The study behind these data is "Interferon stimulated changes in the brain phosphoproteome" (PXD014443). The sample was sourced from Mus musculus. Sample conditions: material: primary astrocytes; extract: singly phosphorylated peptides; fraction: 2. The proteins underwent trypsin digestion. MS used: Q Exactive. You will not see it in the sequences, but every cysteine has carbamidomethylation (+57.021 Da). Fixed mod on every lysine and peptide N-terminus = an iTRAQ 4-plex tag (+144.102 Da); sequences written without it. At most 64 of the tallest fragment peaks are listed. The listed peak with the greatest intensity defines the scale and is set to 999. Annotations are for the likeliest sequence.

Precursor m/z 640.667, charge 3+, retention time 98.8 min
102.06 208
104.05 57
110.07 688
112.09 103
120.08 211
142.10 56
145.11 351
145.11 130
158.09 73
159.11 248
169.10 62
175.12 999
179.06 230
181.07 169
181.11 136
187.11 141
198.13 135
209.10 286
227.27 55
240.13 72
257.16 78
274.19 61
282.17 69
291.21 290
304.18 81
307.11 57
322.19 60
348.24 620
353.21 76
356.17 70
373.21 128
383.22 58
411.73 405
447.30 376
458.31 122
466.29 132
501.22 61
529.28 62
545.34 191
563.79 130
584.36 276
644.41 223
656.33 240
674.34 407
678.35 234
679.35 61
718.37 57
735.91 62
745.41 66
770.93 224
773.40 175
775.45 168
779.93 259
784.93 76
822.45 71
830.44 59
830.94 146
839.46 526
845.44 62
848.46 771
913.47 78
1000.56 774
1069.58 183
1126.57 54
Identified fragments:
y1	175.12
y2	274.19
y4	458.31
y5	545.34
y6	644.41
y7	775.45
y9	1000.56
b1	282.17
b2	353.21
b3	466.29
y1-NH3	158.09
y2-NH3	257.16
y10-H3PO4	1069.58
y14-H3PO4^2+	770.93
b6-H3PO4	822.45
b6-H3PO4^2+	411.73
b12-H3PO4^2+	718.37
M immonium	104.05
H immonium	110.07
R-NH3 immonium	112.09
intact tag	145.11
Ranked matches:
* HAIMRS(ph)PQMVSAIVR [0.99]
Matched intensity: 40%
Bond coverage: 10 of 14
Species: Mus musculus
Observed mass: 1918.979 Da
Residues whose order the peaks leave open: M4-S6, P7-Q8, A12-I13